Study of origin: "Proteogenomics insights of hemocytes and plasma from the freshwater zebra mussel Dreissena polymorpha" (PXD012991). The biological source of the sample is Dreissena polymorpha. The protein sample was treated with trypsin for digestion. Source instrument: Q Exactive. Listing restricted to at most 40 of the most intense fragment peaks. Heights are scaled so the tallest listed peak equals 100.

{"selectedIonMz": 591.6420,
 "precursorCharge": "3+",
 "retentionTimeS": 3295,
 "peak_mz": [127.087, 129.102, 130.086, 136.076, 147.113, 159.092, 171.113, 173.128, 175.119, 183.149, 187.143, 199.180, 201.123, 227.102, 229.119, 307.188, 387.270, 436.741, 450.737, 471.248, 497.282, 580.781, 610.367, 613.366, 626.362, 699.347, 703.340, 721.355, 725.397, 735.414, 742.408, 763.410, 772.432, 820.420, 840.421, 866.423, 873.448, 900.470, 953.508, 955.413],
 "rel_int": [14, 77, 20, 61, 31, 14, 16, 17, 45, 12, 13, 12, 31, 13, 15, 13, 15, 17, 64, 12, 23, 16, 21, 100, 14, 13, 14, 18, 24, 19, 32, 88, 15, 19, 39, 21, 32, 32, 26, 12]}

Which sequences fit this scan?
KNIDYSVLDDIGHGVK 0.99

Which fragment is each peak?
129.102: y1-18 | 130.086: y1-17 | 136.076: immonium Y | 147.113: y1 | 497.282: y5 | 610.367: y6 | 703.340: b6-18 | 721.355: b6 | 725.397: y7 | 820.420: b7 | 840.421: y8 | 953.508: y9